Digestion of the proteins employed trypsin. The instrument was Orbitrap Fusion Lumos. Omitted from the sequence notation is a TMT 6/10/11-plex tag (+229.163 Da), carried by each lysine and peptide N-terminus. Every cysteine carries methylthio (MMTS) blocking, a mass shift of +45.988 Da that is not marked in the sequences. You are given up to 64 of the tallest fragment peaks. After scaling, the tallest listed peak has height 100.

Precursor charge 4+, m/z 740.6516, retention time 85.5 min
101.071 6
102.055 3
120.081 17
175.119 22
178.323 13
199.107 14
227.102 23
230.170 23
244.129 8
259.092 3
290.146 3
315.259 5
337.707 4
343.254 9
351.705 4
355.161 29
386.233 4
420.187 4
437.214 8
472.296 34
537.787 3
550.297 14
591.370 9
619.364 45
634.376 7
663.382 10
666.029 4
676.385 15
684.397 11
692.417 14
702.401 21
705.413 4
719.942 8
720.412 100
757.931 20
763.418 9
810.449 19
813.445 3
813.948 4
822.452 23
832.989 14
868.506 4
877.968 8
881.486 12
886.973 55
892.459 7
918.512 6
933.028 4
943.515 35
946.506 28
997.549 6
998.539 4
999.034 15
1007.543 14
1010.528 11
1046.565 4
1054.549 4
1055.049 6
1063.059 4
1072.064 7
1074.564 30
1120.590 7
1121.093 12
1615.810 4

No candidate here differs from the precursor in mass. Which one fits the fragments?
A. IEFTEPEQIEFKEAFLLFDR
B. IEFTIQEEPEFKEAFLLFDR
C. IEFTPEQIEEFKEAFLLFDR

IEFTPEQIEEFKEAFLLFDR (C). The matched b and y ions number 18 for A, 16 for B and 22 for C.

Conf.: 99%
Ions assigned: 175.119: y1, 290.146: y2, 437.214: y3, 550.297: y4, 663.382: y5, 810.449: y6, 881.486: y7, 1010.528: y8, 684.397: y9²⁺, 757.931: y10²⁺, 822.452: y11²⁺, 886.973: y12²⁺, 943.515: y13²⁺, 1007.543: y14²⁺, 1072.064: y15²⁺, 1120.590: y16²⁺, 343.254: b1, 472.296: b2, 619.364: b3, 720.412: b4, 946.506: b6, 1074.564: b7, 420.187: y3-NH3, 813.445: y11-H2O²⁺, 877.968: y12-H2O²⁺, 998.539: y14-H2O²⁺, 999.034: y14-NH3²⁺, 1063.059: y15-H2O²⁺, 702.401: b4-H2O, 315.259: a1, 591.370: a3, 692.417: a4, 918.512: a6, 1046.565: a7, 199.107: internal-TP, 227.102: internal-PE, 259.092: internal-EE, 355.161: internal-PEQ, 634.376: internal-EFK, 705.413: internal-FKEA, 763.418: internal-EEFK, 101.071: immonium Q, 102.055: immonium E, 120.081: immonium F, 230.170: whole tag, 813.948: y11-H2O²⁺ isotope, 1121.093: y16²⁺ isotope